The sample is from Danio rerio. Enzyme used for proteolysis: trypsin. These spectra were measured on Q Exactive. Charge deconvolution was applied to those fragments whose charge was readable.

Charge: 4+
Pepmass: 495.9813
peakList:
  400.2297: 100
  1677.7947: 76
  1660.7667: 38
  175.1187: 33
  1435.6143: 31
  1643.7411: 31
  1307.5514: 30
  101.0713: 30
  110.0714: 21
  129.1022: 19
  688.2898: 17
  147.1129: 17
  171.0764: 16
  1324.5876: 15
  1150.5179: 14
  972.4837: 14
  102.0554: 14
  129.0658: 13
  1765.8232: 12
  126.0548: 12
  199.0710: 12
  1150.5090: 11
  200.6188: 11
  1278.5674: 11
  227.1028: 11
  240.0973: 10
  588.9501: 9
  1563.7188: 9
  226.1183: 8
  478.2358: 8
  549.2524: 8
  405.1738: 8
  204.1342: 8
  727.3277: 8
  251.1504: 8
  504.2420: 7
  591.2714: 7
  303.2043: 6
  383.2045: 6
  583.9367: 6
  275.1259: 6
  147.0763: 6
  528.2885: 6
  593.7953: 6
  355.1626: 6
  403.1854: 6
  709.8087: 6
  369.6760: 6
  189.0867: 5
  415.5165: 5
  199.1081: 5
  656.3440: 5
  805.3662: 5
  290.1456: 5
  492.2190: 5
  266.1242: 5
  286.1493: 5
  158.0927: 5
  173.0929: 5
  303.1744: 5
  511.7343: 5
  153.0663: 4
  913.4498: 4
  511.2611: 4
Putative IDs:
#1 ESSPEQHHHQQQQPQR (near certain)
Modifications: none; Molecular formula: C80H121N31O29; Calculated mass: 1979.8946 Da; Matched intensity: 60%; Cleavages seen: 8 of 15; Source protein: Desmin (desma, F1R8W3); Species: Danio rerio
Fragment ions: y3 400.2297, y13 1677.7947, y13-NH3 1660.7667, y1 175.1187, b12-H2O 1435.6143, b11-H2O 1307.5514, Imm-Q 101.0713, Imm-H 110.0714, a1 102.0554, b2-H2O 199.0710, y3(2+) 200.6188, int PE 227.1028, y14(3+) 588.9501, y12-NH3 1563.7188, int QP 226.1183, y3-NH3 383.2045, int HH 275.1259, y4 528.2885, y9(2+) 593.7953, int PEQ 355.1626, int QHH 403.1854, a2 189.0867, int PE-CO 199.1081, y5 656.3440, int PEQH 492.2190, int QH 266.1242, y2-NH3 286.1493, y1-NH3 158.0927, y2 303.1744, y4-NH3 511.2611